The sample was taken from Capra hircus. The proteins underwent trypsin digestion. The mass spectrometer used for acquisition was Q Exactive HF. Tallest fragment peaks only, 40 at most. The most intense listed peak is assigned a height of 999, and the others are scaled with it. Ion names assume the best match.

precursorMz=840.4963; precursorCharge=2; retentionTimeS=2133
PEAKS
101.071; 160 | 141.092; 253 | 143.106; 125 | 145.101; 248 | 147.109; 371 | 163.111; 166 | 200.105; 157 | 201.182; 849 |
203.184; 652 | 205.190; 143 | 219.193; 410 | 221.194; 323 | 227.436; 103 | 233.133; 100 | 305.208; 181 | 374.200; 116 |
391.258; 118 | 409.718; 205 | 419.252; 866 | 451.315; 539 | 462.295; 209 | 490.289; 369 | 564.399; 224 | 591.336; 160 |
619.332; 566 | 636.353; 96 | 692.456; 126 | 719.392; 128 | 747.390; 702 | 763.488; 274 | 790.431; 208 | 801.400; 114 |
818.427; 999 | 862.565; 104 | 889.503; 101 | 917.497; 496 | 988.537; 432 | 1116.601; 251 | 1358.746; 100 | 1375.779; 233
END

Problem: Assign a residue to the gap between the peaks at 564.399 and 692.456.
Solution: Gap 128.057: glutamine (Q), residue mass 128.059.

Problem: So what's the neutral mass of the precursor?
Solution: Mass (neutral) 1678.978 Da, computed as (m/z − 1.00728) × 2.

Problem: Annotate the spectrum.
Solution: 818.43 is b5 | 419.25 is b1 | 747.39 is b4 | 619.33 is b3 | 451.32 is y1 | 917.50 is b6 | 988.54 is b7 | 490.29 is b2 | 763.49 is y4 | 1116.60 is b8 | 564.40 is y2 | 462.30 is a2 | 790.43 is a5 | 305.21 is cleaved tag | 101.07 is imm(Q) | 591.34 is a3 | 719.39 is a4 | 692.46 is y3 | 391.26 is a1 | 801.40 is b5-NH3 | 862.57 is y5 | 889.50 is a6

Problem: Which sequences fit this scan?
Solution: [+304.2054]-NAEQAVAQLK[+304.2054]
Confidence: secure